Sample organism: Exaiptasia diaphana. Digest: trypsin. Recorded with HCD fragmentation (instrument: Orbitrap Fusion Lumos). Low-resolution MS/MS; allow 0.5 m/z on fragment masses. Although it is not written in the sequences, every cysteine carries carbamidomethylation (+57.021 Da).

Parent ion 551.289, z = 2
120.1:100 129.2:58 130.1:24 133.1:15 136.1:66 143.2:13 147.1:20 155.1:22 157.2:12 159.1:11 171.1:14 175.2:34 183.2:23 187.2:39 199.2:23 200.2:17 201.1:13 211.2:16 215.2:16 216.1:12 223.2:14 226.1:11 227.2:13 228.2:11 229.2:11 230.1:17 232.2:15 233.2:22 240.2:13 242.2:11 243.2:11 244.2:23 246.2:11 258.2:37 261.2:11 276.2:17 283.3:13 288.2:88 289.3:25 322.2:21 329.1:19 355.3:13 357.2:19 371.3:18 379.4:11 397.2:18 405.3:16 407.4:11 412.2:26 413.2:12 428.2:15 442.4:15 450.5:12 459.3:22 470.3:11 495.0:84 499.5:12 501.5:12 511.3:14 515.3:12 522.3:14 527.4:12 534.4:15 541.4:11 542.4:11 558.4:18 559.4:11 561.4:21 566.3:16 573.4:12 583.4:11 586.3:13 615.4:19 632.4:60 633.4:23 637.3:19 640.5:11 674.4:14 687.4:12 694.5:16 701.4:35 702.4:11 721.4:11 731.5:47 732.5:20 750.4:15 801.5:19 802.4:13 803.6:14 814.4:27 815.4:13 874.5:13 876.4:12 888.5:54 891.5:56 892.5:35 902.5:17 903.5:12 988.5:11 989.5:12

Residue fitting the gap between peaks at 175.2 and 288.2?
Measured gap 113.0 versus residue mass 113.1: a match to leucine or isoleucine (L/I).

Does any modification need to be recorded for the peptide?
Negative.

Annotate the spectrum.
y1 +R 175.2, y2 +L 288.2, y5 +SAD 561.4, y6 +A 632.4, y7 +V 731.5, y8 +C 891.5, y9 +P 988.5, y9++ 495.0, b2 +LP 211.2, b3 +C 371.3, b4 +V 470.3, b5 +A 541.4, b8 +SAD 814.4, y1-H2O 157.2, a2 183.2, y6 iso1 633.4, y7 iso1 732.5, b8 iso1 815.4, y8 iso1 892.5

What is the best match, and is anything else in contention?
* LPCVASADLR: confident, 99%

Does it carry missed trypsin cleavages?
Zero.

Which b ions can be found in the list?
b2, b3, b4, b5 and b8.

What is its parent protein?
Electron transfer flavoprotein subunit beta (A0A913XH80), residues 177 to 186.

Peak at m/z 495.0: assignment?
The signal at m/z 495.0 is annotated y9++: the last 9 residues (PCVASADLR), charge 2+.